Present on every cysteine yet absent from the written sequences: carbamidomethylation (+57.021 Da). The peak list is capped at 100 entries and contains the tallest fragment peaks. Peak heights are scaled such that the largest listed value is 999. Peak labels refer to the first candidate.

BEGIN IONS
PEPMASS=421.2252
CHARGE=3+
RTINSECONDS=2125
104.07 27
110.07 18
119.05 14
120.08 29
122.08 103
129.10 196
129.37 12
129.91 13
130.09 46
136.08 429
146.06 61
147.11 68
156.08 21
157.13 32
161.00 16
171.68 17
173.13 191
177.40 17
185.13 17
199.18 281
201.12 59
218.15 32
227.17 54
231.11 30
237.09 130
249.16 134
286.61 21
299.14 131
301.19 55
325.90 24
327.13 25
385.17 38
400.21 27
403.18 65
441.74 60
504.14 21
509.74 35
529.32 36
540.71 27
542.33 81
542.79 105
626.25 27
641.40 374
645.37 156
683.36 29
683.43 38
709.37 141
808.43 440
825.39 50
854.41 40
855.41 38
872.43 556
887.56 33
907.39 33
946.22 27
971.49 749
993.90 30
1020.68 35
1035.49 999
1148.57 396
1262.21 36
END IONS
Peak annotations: y1 +K 147.11, y2 +A 218.15, y6 709.37, y7 +Y 872.43, y8 +Y 1035.49, y9 +L 1148.57, b2 +LL 227.17, y1-H2O 129.10, y1-NH3 130.09, y2-NH3 201.12, y3-CH4SO 301.19, y6-CH4SO 645.37, y7-CH4SO 808.43, y7-H2O 854.41, y7-NH3 855.41, y8-CH4SO 971.49, y8-NH3(2+) 509.74, a2 199.18, internal YY-CO 299.14, internal YY 327.13, Y immonium 136.08
Best match: LLYYSRTM[Oxidation]AK
Estimated confidence: 99%
Other contenders: none
Chemical formula: C57H92N14O16S
Calculated mass: 1260.6536 Da
Precursor error: +0.1 ppm
Share of listed intensity explained: 70%
Organism: Homo sapiens
Neutral mass: 1260.654 Da

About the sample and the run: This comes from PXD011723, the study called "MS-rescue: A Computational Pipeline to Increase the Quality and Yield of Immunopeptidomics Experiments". In terms of species, the sample is from Homo sapiens. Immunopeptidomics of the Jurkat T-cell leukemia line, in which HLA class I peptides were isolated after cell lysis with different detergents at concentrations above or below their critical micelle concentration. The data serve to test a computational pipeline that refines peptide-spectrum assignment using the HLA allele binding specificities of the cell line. The experiment did not involve protease digestion of the sample. MS used: Orbitrap Fusion Lumos.